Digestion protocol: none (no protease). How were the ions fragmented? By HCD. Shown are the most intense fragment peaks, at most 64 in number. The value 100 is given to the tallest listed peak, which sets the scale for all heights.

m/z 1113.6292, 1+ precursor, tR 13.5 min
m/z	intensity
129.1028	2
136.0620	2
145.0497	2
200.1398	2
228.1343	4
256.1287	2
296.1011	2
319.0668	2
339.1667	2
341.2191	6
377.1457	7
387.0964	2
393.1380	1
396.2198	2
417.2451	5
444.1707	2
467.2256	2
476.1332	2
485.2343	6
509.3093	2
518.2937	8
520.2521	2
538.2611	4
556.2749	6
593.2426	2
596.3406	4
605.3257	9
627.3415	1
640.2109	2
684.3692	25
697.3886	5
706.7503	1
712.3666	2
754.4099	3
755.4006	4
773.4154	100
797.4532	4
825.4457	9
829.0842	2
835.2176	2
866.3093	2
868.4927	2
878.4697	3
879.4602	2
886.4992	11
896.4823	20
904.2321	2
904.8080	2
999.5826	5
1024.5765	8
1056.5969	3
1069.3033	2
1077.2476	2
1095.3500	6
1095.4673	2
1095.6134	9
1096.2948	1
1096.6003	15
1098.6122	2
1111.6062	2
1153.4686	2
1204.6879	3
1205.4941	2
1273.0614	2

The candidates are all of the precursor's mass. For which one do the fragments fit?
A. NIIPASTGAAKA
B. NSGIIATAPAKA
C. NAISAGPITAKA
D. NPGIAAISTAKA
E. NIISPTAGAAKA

Choice A (NIIPASTGAAKA). Count of matched b and y ions: 15 for A, 4 for B, 4 for C, 4 for D and 11 for E.

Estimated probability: 99%
Peak identities:
| m/z | ion |
|---|---|
| 417.2451 | y5 |
| 518.2937 | y6 |
| 605.3257 | y7 |
| 773.4154 | y9 |
| 886.4992 | y10 |
| 999.5826 | y11 |
| 228.1343 | b2 |
| 341.2191 | b3 |
| 509.3093 | b5 |
| 596.3406 | b6 |
| 697.3886 | b7 |
| 754.4099 | b8 |
| 825.4457 | b9 |
| 896.4823 | b10 |
| 1024.5765 | b11 |
| 755.4006 | y9-H2O |
| 868.4927 | y10-H2O |
| 878.4697 | b10-H2O |
| 879.4602 | b10-NH3 |
| 200.1398 | a2 |
| 797.4532 | a9 |
| 1095.6134 | parent-H2O |
| 1096.6003 | parent-NH3 |
| 256.1287 | PAS internal |
| 485.2343 | PASTGA internal |